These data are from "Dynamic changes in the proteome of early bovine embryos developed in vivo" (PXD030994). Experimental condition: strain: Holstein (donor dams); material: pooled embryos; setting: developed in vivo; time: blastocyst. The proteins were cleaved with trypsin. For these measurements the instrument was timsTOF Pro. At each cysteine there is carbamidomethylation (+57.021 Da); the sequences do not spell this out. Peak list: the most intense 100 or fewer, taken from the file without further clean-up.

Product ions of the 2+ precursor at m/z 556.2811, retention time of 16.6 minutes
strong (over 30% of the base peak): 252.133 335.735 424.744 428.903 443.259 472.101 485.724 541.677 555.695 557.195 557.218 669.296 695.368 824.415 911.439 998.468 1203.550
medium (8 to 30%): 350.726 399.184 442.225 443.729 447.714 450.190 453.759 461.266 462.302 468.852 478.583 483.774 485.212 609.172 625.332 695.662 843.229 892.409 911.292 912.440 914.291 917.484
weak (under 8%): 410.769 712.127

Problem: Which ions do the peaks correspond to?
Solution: y4 461.266; y6 695.368; y7 824.415; y8 911.439; y9 998.468; y4-H2O 443.259; y8-NH3(2+) 447.714; b4-H2O 399.184; y8+i 912.440

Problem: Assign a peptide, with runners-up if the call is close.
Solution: LSSEAYSQVK
Confidence: secure, 99%

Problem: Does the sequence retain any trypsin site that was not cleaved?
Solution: It has none.

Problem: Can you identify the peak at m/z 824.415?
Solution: m/z 824.415 is labelled y7, which refers to the last 7 residues (EAYSQVK), charge 1+.

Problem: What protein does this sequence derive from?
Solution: tRNA (cytosine(34)-C(5))-methyltransferase (NSUN2, A0AAA9SZ98), residues 640 to 649.

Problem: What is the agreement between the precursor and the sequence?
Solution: Calculated m/z 556.2851 implies an error of -7.2 ppm.